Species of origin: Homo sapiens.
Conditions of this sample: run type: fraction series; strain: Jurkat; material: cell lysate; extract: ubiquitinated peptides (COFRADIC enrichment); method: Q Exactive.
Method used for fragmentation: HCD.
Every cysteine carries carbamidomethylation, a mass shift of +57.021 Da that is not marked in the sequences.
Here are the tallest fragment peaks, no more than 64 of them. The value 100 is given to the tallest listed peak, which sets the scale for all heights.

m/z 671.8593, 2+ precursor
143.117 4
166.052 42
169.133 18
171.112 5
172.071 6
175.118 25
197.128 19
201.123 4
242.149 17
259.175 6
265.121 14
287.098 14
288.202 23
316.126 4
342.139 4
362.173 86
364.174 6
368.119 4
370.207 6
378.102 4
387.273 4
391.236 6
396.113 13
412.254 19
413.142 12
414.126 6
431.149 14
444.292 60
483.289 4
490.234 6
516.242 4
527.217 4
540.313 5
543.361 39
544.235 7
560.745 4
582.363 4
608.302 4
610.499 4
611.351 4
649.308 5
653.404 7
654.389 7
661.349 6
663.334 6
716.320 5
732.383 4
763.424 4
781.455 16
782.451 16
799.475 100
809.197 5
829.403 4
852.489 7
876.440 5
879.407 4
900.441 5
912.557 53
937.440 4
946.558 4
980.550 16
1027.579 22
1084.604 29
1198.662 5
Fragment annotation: 799.475 y7 | 444.292 y4 | 912.557 y8 | 543.361 y5 | 1084.604 y10 | 175.118 y1 | 288.202 y2 | 1027.579 y9 | 242.149 int. IQ | 782.451 y7-17 | 431.149 b5 | 287.098 int. NGD | 413.142 b5-18 | 544.235 b6 | 654.389 y6-17 | 172.071 int. NG | 414.126 b5-17 | 663.334 p-17^2 | 370.207 int. IQQ | 1198.662 y11 | 516.242 a6 | 316.126 b4 | 387.273 y3 | 527.217 b6-17
Call: GSNGDIQQVGVIR - secure, 99%
Modifications: none; Formula: C55H95N19O20; Calculated monoisotopic mass: 1341.7001 Da; Precursor mass error: +3.0 ppm; Share of listed intensity explained: 55%; Species: Homo sapiens; Residues the ladder does not order: G1-S2